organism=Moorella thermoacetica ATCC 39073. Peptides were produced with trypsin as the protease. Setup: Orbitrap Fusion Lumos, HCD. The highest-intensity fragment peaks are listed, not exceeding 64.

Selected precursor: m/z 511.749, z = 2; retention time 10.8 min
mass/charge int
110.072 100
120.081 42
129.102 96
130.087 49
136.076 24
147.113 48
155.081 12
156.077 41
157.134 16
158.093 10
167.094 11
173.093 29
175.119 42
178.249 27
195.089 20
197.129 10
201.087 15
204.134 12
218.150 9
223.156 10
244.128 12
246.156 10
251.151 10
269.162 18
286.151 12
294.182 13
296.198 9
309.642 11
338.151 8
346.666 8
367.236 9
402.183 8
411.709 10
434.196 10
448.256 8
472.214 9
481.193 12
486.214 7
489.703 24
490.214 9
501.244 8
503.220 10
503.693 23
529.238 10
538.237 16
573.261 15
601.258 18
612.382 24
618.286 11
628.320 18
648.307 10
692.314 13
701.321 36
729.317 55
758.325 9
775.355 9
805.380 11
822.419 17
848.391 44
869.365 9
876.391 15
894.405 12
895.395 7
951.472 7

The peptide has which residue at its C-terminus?
Residue: lysine (K).

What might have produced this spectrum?
AEDREQFK (prob. 99%)

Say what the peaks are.
y1-H2O (129.10) | b6 (729.32) | y1-NH3 (130.09) | y1 (147.11) | a7 (848.39) | imm. F (120.08) | a6 (701.32) | a2 (173.09) | b5 (601.26) | y6 (822.42) | b7 (876.39) | b2 (201.09) | a5 (573.26) | y2 (294.18) | y6-NH3 (805.38) | y6++ (411.71) | int(DREQ) (529.24) | b4 (472.21)